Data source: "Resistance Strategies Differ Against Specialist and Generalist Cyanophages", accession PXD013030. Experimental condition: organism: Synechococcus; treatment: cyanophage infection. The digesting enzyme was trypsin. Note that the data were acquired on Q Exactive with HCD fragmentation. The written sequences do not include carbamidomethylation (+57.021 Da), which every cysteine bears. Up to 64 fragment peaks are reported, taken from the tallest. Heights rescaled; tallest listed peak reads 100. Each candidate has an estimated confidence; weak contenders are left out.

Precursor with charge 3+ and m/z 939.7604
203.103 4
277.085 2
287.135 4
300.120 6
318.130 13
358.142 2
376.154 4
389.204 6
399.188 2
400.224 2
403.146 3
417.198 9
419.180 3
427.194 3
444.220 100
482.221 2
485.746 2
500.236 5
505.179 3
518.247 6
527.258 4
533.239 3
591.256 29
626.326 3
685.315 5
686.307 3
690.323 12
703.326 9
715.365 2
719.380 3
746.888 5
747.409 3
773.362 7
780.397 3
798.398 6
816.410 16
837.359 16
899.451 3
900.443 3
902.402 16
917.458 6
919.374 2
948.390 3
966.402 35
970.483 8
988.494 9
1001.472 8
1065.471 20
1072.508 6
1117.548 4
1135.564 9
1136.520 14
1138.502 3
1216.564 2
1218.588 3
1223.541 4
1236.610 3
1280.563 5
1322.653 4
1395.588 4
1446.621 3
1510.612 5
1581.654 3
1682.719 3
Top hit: TTDVTGQITAFTADDGSAVEM[+15.9949]VM[+15.9949]PGDR
Match confidence: confident
PTMs: oxidation on M21 and oxidation on M23 | Monoisotopic mass: 2816.2481 Da | Mass error: +4.0 ppm | Matched intensity: 88% | Backbone bonds with an ion: 20 of 26 | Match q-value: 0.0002 | Measured neutral mass: 2816.259 Da | Residues whose order the peaks leave open: G6-Q7, S17-A18, P24-R27
Marked peaks:
203.103 4 b2
277.085 2 internal EM[+15.9949]
287.135 4 internal TGQ
300.120 6 b3-H2O
318.130 13 b3
358.142 2 internal VEM[+15.9949]-H2O
376.154 4 internal VEM[+15.9949]
389.204 6 a4
399.188 2 b4-H2O
400.224 2 ?
403.146 3 internal TADD
417.198 9 b4
419.180 3 y7++
427.194 3 y4-NH3
444.220 100 y4
482.221 2 ?
485.746 2 ?
500.236 5 b5-H2O
505.179 3 ?
518.247 6 b5
527.258 4 y5-CH4SO
533.239 3 y9++
591.256 29 y5
626.326 3 y6-CH4SO
685.315 5 b7-H2O
686.307 3 ?
690.323 12 y6
703.326 9 b7
715.365 2 ?
719.380 3 ?
746.888 5 ?
747.409 3 ?
773.362 7 y7-CH4SO
780.397 3 ?
798.398 6 b8-H2O
816.410 16 b8
837.359 16 y7
899.451 3 b9-H2O
900.443 3 ?
902.402 16 y8-CH4SO
917.458 6 b9
919.374 2 ?
948.390 3 y8-H2O
966.402 35 y8
970.483 8 b10-H2O
988.494 9 b10
1001.472 8 y9-CH4SO
1065.471 20 y9
1072.508 6 y10-CH4SO
1117.548 4 b11-H2O
1135.564 9 b11
1136.520 14 ?
1138.502 3 ?
1216.564 2 y12-CH4SO
1218.588 3 ?
1223.541 4 y11
1236.610 3 b12
1280.563 5 y12
1322.653 4 ?
1395.588 4 y13
1446.621 3 y14-CH4SO
1510.612 5 y14
1581.654 3 y15
1682.719 3 ?